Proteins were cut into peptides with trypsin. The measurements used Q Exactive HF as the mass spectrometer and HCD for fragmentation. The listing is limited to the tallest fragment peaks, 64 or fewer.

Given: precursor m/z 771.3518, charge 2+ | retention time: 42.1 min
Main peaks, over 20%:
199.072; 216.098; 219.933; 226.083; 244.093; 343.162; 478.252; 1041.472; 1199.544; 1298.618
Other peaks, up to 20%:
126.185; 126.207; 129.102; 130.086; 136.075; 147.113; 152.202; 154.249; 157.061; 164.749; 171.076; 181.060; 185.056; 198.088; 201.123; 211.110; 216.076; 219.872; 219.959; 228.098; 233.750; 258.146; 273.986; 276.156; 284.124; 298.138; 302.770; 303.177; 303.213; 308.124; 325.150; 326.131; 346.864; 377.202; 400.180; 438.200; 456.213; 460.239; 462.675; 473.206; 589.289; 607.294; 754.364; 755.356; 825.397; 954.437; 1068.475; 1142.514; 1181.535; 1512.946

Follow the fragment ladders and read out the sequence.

The precursor at m/z 771.3518, charge 2+, has a neutral mass of 1540.689 Da.

y ladder, read from the C-terminal end, beginning with water plus a proton (19.018):
y1 147.113: +128.095 = K
y2 276.156: +129.043 = E
y3 377.202: +101.046 = T
y4 478.252: +101.050 = T
y5 607.294: +129.042 = E
y6 754.364: +147.070 = F
y7 825.397: +71.033 = A
y8 954.437: +129.040 = E
y9 1041.472: +87.035 = S
y10 1142.514: +101.042 = T
y11 1199.544: +57.030 = G
y12 1298.618: +99.074 = V
Spacing between the final y ion and MH+: 243.08 = perhaps D + Q, or E + N (order unknown)

Reading the b ions from the N-terminus, with a proton (1.007) as the start:
b2 244.093: +243.086 = perhaps D + Q, or E + N, or G + W (order unknown)
b3 343.162: +99.069 = V
b4 400.180: +57.018 = G

Combined: [gap 243.086]VGTSEAFETTEK. These steps give only the mass of each gap.

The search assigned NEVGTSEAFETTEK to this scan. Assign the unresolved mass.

- NE: calculated 243.086, observed 243.086
Calculated mass 1540.689 Da; observed 1540.689 Da.

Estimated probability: 99%
Ion assignments: y1-H2O+ = 129.10, y1-NH3+ = 130.09, y1+ = 147.11, a2+ = 216.10, b2-H2O+ = 226.08, b2+ = 244.09, y2-H2O+ = 258.15, y2+ = 276.16, b3-H2O+ = 325.15, b3-NH3+ = 326.13, b3+ = 343.16, y3+ = 377.20, b4+ = 400.18, y4-H2O+ = 460.24, y4+ = 478.25, y5-H2O+ = 589.29, y5+ = 607.29, y6+ = 754.36, y7+ = 825.40, y8+ = 954.44, y9+ = 1041.47, y10+ = 1142.51, y11-H2O+ = 1181.54, y11+ = 1199.54, y12+ = 1298.62